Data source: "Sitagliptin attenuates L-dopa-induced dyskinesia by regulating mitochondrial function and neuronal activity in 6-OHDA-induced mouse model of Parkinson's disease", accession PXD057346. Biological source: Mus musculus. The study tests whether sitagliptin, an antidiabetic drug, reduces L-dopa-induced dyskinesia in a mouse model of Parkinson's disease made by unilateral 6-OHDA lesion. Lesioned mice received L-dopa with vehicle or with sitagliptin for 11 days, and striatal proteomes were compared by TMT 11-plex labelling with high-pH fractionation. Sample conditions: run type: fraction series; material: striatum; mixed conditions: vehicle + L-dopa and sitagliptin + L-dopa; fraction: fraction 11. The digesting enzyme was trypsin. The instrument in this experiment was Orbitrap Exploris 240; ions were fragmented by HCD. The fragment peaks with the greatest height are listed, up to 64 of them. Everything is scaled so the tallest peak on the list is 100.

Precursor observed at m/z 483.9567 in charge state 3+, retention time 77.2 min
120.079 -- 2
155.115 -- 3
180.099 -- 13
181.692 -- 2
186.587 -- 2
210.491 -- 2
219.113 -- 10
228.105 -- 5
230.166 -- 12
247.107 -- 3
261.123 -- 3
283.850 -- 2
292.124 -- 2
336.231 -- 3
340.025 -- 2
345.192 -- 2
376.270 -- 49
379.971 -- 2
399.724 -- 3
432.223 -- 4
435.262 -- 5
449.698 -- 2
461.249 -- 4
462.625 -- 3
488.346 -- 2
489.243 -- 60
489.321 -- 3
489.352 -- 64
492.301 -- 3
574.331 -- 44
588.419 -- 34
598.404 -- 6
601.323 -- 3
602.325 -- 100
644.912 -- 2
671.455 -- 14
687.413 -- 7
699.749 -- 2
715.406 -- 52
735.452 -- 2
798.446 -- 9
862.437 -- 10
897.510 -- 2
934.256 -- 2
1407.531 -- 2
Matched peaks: 376.27 (y1+ +K[TMT6plex]), 489.35 (y2+ +L), 588.42 (y3+ +V), 735.45 (y4+ +M[Oxidation]), 345.19 (b1+ +[TMT6plex]-D), 432.22 (b2+ +S), 489.24 (b3+ +G), 602.33 (b4+ +I), 715.41 (b5+ +L), 862.44 (b6+ +M[Oxidation]), 671.46 (y4-CH4SO+), 798.45 (b6-CH4SO+), 897.51 (b7-CH4SO+), 461.25 (a3+), 574.33 (a4+), 687.41 (a5+), 462.63 (parent-CH4SO+++), 219.11 (internal M[Oxidation]V-CO), 247.11 (internal M[Oxidation]V), 261.12 (internal LM[Oxidation]), 230.17 (intact tag)
Sequences that fit: {"[TMT6plex]-DSGILM[Oxidation]VLK[TMT6plex]": "99%"}
PTMs: a TMT 6/10/11-plex tag on the N-terminus, oxidation on M6 and a TMT 6/10/11-plex tag on K9
Monoisotopic mass: 1448.8678 Da
Error: -13.5 ppm
Backbone bonds with an ion: 8 of 8
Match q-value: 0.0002
Protein's organism: Mus musculus
Precursor neutral mass: 1448.848 Da